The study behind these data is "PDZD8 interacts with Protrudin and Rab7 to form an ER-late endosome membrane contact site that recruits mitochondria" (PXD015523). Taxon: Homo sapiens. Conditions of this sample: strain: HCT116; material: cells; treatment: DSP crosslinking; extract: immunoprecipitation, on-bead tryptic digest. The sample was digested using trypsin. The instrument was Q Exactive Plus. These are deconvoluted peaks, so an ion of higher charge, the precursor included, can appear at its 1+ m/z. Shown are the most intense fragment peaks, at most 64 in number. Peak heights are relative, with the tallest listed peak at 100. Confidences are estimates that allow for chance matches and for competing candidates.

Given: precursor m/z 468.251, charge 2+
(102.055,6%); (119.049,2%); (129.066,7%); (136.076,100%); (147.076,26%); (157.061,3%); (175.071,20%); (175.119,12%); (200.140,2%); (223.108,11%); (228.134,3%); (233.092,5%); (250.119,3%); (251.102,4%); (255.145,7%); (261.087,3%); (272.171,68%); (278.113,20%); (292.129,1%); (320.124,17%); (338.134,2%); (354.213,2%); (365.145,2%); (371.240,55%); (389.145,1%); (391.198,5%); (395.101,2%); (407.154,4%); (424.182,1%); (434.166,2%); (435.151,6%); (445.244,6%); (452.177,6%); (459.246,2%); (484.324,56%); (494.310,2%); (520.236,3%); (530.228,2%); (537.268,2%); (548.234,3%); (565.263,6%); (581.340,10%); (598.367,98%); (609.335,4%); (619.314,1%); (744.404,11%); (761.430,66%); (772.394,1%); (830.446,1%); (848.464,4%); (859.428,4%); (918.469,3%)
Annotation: 175.119 = y1 +R | 272.171 = y2 +P | 371.240 = y3 +V | 484.324 = y4 +L | 598.367 = y5 +N | 761.430 = y6 +Y | 848.464 = y7 +S | 175.071 = b2 +SS | 338.134 = b3 +Y | 452.177 = b4 +N | 565.263 = b5 +L | 255.145 = y2-17 | 354.213 = y3-17 | 581.340 = y5-17 | 744.404 = y6-17 | 830.446 = y7-18 | 157.061 = b2-18 | 320.124 = b3-18 | 434.166 = b4-18 | 435.151 = b4-17 | 548.234 = b5-17 | 147.076 = a2 | 424.182 = a4 | 537.268 = a5 | 459.246 = precursor-18^2 | 200.140 = int NL-28 | 223.108 = int SY-28 | 228.134 = int NL | 233.092 = int SY-18 | 250.119 = int YN-28 | 251.102 = int SY | 278.113 = int YN | 365.145 = int SYN | 391.198 = int YNL | 136.076 = Y immonium
Top candidate: SSYNLVPR (prob. 0.99)
PTMs: none
Calculated mass: 934.4872 Da
Share of listed intensity explained: 92%
Bond coverage: 7 of 7
Protein: Dihydroxyacetone phosphate acyltransferase (GNPAT, O15228)
Protein positions: 345-352
Observed mass: 934.487 Da
Stretches of unproven order: none